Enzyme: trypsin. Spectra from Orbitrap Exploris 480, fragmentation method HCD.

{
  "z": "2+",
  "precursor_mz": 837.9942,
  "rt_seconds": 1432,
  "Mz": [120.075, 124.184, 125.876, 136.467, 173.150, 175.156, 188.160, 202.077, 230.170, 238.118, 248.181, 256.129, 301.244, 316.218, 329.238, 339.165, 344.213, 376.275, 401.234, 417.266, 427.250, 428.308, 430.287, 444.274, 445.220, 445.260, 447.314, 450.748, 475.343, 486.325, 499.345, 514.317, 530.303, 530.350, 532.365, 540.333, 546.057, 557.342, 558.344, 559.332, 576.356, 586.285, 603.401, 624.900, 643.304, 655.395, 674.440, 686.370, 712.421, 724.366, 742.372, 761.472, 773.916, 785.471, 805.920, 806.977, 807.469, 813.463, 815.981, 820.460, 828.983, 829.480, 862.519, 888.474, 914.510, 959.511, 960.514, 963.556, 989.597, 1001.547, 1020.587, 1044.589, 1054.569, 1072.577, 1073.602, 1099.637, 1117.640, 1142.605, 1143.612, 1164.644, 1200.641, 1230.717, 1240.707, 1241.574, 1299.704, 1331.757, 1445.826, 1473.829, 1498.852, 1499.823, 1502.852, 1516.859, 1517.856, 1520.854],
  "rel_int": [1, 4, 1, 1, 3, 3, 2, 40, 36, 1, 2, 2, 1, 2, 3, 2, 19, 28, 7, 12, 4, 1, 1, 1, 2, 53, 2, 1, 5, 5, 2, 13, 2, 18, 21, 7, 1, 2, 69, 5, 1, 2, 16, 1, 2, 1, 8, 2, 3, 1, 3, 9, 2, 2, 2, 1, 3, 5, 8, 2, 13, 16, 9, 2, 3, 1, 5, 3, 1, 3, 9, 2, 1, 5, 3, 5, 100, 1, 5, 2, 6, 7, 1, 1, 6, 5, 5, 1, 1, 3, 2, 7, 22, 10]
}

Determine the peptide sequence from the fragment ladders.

For the precursor at m/z 837.9942 in charge state 2+, the neutral mass is 1673.974 Da.

From a start of water plus a proton (19.018), the y ions read from the C-terminal end:
y1 376.275: +357.257 = K(+229.16)
y2 475.343: +99.068 = V
y3 532.365: +57.022 = G
y4 603.401: +71.036 = A
y5 674.440: +71.039 = A
y6 761.472: +87.032 = S
y7 862.519: +101.047 = T
y8 963.556: +101.037 = T
y9 1020.587: +57.031 = G
y10 1117.640: +97.053 = P
y11 1230.717: +113.077 = L/I
Step from the final y ion to the whole peptide (MH+): 444.26 = tentatively N + T, or Q + S, after taking off the terminal +229.16, order unknown

b series, read from the N-terminus, starting from a proton (1.007):
b1 344.213: +343.206 = N with the terminal +229.16
b2 445.260: +101.047 = T
b3 558.344: +113.084 = L/I
b4 655.395: +97.051 = P
b5 712.421: +57.026 = G
b6 813.463: +101.042 = T
b7 914.510: +101.047 = T
b8 1001.547: +87.037 = S
b9 1072.577: +71.030 = A
b10 1143.612: +71.035 = A
b11 1200.641: +57.029 = G
b12 1299.704: +99.063 = V
Between the last b ion and the whole peptide (MH+ - H2O): 357.27 = K(+229.16)

Matched peptide: [+229.1629]-NTLPGTTSAAGVK[+229.1629]. Calculated mass: 1673.972 Da. Note that the steps do not separate L from I.

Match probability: 99%
Peaks accounted for: tag ion 230.17, internal PGT-H2O 238.12, internal PGT 256.13, a1 316.22, b1 344.21, y1 376.28, a2 417.27, b2-H2O 427.25, b2 445.26, y2 475.34, a3 530.35, y3 532.37, b3-H2O 540.33, b3 558.34, y4 603.40, b4 655.40, y5 674.44, b5 712.42, y6 761.47, a6 785.47, b6 813.46, prec-H2O^2 828.98, prec-NH3^2 829.48, y7 862.52, b7 914.51, y8 963.56, b8 1001.55, y9 1020.59, a9 1044.59, b9-H2O 1054.57, b9 1072.58, y10-H2O 1099.64, y10 1117.64, b10 1143.61, b11 1200.64, y11 1230.72, b12 1299.70